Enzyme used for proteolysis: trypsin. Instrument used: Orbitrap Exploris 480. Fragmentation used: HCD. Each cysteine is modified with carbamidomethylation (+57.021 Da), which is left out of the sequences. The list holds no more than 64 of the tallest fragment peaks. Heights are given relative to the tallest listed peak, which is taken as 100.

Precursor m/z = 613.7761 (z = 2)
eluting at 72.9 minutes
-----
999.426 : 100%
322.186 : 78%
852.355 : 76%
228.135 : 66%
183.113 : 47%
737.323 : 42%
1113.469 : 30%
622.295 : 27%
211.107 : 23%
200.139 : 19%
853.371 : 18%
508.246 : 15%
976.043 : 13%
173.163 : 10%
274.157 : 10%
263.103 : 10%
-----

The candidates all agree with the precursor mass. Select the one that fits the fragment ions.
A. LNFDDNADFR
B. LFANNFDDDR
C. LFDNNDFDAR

The answer is A.

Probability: 99%
Fragment assignments:
ion	m/z
a2	200.139
b2-NH3	211.107
b2	228.135
FD internal	263.103
y2	322.186
y4	508.246
y5	622.295
y6	737.323
y7	852.355
y8	999.426
y9	1113.469